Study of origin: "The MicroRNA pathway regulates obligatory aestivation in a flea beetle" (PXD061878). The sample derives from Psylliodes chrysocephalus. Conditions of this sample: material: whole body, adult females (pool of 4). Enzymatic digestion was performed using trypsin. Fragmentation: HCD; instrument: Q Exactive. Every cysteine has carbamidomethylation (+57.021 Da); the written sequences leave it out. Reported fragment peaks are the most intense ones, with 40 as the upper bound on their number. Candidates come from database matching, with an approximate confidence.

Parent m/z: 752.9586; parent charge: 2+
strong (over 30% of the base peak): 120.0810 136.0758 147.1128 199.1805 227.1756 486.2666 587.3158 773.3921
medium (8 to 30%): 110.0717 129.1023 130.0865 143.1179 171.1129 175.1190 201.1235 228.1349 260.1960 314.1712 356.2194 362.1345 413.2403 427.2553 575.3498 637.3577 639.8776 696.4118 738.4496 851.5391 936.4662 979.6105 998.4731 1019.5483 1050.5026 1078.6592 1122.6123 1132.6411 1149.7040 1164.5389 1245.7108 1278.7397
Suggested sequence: LLEAVQLHDLLIK (99%)
Formula: C70H121N17O19 | Calculated monoisotopic mass: 1503.9025 Da | Error: +0.1 ppm | Backbone bonds with an ion: 11 of 12 | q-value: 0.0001
Assignments: a2 199.1805; b2 227.1756; y1 147.1128; y1-H2O 129.1023; y8 979.6105; y6 738.4496; b3 356.2194; y11^2 639.8776; y2 260.1960; b4 427.2553; y11 1278.7397; internal AV-CO 143.1179; y7 851.5391; internal AV 171.1129; internal VQ 228.1349; y10^2 575.3498; y1-NH3 130.0865; y9 1078.6592; b10 1132.6411; b11 1245.7108; y10 1149.7040; b9 1019.5483; b6-NH3 637.3577; immonium H 110.0717; internal LEA 314.1712; internal LEAV 413.2403; y12^2 696.4118